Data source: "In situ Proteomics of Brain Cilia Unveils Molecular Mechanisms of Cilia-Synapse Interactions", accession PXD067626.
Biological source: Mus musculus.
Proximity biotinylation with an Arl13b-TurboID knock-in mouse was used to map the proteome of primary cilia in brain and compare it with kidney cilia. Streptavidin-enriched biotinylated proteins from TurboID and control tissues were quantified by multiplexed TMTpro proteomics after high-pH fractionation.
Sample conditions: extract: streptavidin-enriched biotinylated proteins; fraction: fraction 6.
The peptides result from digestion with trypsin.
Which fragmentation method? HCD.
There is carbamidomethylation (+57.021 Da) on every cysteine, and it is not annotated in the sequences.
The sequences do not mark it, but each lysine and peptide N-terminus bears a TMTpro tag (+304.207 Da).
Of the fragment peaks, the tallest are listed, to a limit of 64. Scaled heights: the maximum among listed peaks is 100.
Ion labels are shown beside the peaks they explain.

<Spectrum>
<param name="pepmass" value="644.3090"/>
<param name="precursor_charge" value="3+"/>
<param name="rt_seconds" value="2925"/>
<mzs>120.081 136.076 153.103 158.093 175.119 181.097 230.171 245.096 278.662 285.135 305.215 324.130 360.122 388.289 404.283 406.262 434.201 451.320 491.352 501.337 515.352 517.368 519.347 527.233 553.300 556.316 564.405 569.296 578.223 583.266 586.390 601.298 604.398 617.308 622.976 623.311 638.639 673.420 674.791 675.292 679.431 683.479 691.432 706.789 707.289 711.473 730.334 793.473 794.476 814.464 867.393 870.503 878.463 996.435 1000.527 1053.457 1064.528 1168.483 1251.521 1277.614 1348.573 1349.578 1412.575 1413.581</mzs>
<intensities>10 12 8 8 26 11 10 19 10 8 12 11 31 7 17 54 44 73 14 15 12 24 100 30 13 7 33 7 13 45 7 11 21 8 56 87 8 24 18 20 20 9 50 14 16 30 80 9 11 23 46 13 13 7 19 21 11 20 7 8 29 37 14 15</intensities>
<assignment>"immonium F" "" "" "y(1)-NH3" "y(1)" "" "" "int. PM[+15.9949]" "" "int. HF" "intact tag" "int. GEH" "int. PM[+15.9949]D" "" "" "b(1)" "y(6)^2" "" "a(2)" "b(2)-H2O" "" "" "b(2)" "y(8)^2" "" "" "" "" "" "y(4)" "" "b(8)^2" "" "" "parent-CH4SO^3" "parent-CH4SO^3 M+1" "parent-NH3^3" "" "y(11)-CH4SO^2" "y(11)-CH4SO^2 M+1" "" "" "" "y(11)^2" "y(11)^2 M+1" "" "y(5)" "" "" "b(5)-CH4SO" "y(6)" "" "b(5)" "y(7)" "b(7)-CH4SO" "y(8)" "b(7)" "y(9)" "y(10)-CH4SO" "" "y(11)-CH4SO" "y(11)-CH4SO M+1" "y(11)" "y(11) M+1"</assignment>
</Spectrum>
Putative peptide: TIPM[+15.9949]DGEHFCFTR
Probability: 0.99
Next best: none
Molecular formula: C78[13C]7H128N20[15N]2O25S2
Precursor error: +0.7 ppm
Intensity explained: 68%
Protein: Aldehyde dehydrogenase X, mitochondrial (Aldh1b1, Q9CZS1)
Location: 162-174
Organism: Mus musculus
Residues whose order the peaks leave open: P3-M4, C10-T12